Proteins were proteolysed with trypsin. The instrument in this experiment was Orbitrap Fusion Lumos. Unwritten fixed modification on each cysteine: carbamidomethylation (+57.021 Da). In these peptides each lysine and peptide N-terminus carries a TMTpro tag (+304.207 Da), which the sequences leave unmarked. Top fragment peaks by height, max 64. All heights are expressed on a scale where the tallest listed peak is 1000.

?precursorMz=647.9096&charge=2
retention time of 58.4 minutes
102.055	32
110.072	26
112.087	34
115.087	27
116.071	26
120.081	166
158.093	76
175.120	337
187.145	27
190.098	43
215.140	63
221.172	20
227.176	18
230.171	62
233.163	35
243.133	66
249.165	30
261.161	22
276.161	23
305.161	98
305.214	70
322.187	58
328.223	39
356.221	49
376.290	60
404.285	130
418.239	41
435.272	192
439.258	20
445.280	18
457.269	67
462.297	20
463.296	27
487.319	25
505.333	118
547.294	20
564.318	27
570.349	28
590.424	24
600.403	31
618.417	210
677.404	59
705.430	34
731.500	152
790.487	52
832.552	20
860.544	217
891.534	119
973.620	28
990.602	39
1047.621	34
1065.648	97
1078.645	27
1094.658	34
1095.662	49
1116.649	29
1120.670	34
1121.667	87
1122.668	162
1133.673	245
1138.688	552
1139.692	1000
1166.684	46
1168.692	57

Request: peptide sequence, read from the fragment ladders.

From precursor m/z 647.9096 and charge 2+, the neutral mass comes to 1293.805 Da.

y series, reading in from the C-terminus, initial value water plus a proton (19.018):
y1 175.120: +156.102 = R
y2 322.187: +147.067 = F
y3 435.272: +113.085 = L/I
y4 564.318: +129.046 = E
y5 677.404: +113.086 = L/I
y6 790.487: +113.083 = L/I
y7 891.534: +101.047 = T
MH+ minus the last y ion: 403.28 = V with the terminal +304.21

b series read N-terminus first; origin at a proton (1.007):
b1 404.285: +403.278 = V with the terminal +304.21
b2 505.333: +101.048 = T
b3 618.417: +113.084 = L/I
b4 731.500: +113.083 = L/I
b5 860.544: +129.044 = E
b6 973.620: +113.076 = L/I
Whole peptide (MH+, less water) minus the last b ion: 303.18 = possibly F + R (order not shown)

The spectrum matches VTILELFR, whose calculated mass is 1293.798 Da. Caveat: nothing in these steps tells L from I.

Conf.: secure
Matched peaks: 175.120 -> y1; 322.187 -> y2; 435.272 -> y3; 564.318 -> y4; 677.404 -> y5; 790.487 -> y6; 891.534 -> y7; 404.285 -> b1; 505.333 -> b2; 618.417 -> b3; 731.500 -> b4; 860.544 -> b5; 973.620 -> b6; 158.093 -> y1-NH3; 305.161 -> y2-NH3; 418.239 -> y3-NH3; 547.294 -> y4-NH3; 487.319 -> b2-H2O; 600.403 -> b3-H2O; 376.290 -> a1; 590.424 -> a3; 832.552 -> a5; 328.223 -> int. TIL; 356.221 -> int. ILE; 457.269 -> int. TILE; 102.055 -> immonium E; 112.087 -> immonium R-NH3; 120.081 -> immonium F; 305.214 -> cleaved tag